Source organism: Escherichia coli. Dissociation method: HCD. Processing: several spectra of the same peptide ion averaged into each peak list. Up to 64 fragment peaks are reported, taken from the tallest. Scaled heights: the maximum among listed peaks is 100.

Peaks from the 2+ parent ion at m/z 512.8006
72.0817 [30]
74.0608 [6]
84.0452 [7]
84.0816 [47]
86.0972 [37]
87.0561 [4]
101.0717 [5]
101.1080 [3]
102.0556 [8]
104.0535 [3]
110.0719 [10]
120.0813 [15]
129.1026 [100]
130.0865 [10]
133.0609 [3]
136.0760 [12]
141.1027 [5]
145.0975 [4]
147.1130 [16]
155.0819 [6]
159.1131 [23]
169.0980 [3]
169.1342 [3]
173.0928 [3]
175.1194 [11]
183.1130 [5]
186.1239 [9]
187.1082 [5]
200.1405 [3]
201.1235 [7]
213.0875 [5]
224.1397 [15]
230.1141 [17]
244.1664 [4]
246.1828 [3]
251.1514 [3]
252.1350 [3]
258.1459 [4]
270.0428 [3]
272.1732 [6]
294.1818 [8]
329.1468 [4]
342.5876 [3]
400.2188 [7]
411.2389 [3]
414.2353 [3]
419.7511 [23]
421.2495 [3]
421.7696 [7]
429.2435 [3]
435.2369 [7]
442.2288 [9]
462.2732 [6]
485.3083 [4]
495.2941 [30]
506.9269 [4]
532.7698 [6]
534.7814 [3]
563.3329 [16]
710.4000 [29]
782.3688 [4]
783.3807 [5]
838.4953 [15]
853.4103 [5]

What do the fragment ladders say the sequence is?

Precursor m/z = 512.8006, charge = 2+, neutral mass = 1023.587 Da.

y series from the C-terminal end, starting value H2O + H+ (19.018):
y1 175.1194: +156.1016 = R
y2 272.1732: +97.0538 = P
y3 435.2369: +163.0637 = Y
y4 563.3329: +128.0960 = K
y5 710.4000: +147.0671 = F
y6 838.4953: +128.0953 = K
Between the last y ion and the whole peptide (MH+): 186.10 = perhaps W, or S + V (order unknown)

b series read N-terminus first; origin at a proton (1.007):
b2 187.1082: +186.1009 = perhaps S + V (order unknown)
b4 462.2732: +275.1650 = perhaps F + K (order unknown)

Combined: {186.1009}KFKYPR. These steps give only the mass of each gap.

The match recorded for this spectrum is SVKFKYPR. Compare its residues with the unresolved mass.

The gap of 186.1009 is SV, calculated 186.100.
The peptide's calculated mass is 1023.587 Da.

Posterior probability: 99%
Fragment matches:
ion	m/z
imm(V)	72.0817
imm(K-NH3)	84.0816
imm(K)	101.1080
imm(F)	120.0813
imm(Y)	136.0760
a2+	159.1131
b2-H2O+	169.0980
y1+	175.1194
b2+	187.1082
y2+	272.1732
y6-NH3++	411.2389
y6++	419.7511
y3+	435.2369
b4+	462.2732
y4+	563.3329
y5+	710.4000
y6+	838.4953